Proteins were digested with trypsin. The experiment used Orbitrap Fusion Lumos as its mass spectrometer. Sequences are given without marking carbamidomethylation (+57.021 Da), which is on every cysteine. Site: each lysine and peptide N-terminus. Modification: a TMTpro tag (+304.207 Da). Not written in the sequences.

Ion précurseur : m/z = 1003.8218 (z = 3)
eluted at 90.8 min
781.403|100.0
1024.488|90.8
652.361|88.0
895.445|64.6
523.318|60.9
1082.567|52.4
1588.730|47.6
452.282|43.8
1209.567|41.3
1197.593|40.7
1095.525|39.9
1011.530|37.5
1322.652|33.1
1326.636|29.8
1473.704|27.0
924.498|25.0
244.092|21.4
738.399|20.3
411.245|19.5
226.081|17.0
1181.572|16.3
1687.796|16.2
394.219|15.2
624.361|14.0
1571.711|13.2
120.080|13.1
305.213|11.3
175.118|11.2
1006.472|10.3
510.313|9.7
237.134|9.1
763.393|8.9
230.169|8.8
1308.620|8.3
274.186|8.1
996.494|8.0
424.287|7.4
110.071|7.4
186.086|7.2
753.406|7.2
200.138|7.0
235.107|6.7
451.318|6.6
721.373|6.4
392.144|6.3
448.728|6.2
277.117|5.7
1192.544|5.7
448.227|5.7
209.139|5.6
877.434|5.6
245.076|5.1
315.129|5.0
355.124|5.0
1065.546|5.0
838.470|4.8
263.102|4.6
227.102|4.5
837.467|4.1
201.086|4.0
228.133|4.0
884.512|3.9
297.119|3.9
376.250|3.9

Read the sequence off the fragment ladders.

The uncharged mass of the precursor at m/z 1003.8218 (3+) is 3008.444 Da.

y ladder as read from the C-terminus, with water plus a proton (19.018) as the base:
y1 175.118: +156.100 = R
y2 274.186: +99.068 = V
y3 411.245: +137.059 = H
y4 510.313: +99.068 = V
y5 624.361: +114.048 = N
y6 738.399: +114.038 = N
y7 837.467: +99.068 = V
y8 924.498: +87.031 = S
y9 1011.530: +87.032 = S
y10 1082.567: +71.037 = A
y11 1197.593: +115.026 = D
y12 1326.636: +129.043 = E
y13 1473.704: +147.068 = F
y14 1588.730: +115.026 = D
y15 1687.796: +99.066 = V
Gap between the last y ion and the whole peptide (MH+): 1321.65 = a gap, left open

b series, reading in from the N-terminus, initial value a proton (1.007):
b1 452.282: +451.275 = F with the terminal +304.21
b2 523.318: +71.036 = A
b3 652.361: +129.043 = E
b4 781.403: +129.042 = E
b5 895.445: +114.042 = N
b6 1024.488: +129.043 = E
b7 1095.525: +71.037 = A
b8 1209.567: +114.042 = N
b9 1322.652: +113.085 = L/I

The assignment is FAEENEANLVDFEDASSVNNVHVR, and calculation gives its mass as 3008.444 Da. The mass differences alone cannot distinguish L from I.

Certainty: near certain, 99%
Explained peaks:
y1: 175.118
y2: 274.186
y3: 411.245
y4: 510.313
y5: 624.361
y6: 738.399
y7: 837.467
y8: 924.498
y9: 1011.530
y10: 1082.567
y11: 1197.593
y12: 1326.636
y13: 1473.704
y14: 1588.730
y15: 1687.796
b1: 452.282
b2: 523.318
b3: 652.361
b4: 781.403
b5: 895.445
b6: 1024.488
b7: 1095.525
b8: 1209.567
b9: 1322.652
y3-NH3: 394.219
y6-NH3: 721.373
y10-NH3: 1065.546
y12-H2O: 1308.620
y14-NH3: 1571.711
b4-H2O: 763.393
b5-H2O: 877.434
b6-H2O: 1006.472
b8-NH3: 1192.544
a1: 424.287
a4: 753.406
a6: 996.494
a8: 1181.572
internal AN: 186.086
internal NL-CO: 200.138
internal AE: 201.086
internal VH-CO: 209.139
internal EN-H2O: 226.081
internal NL: 228.133
internal DF-CO: 235.107
internal VH: 237.134
internal EN: 244.092
internal ED: 245.076
internal DF: 263.102
internal FE: 277.117
internal NEA-H2O: 297.119
internal NEA: 315.129
internal DFE: 392.144
Imm-H: 110.071
Imm-F: 120.080
cleaved tag: 305.213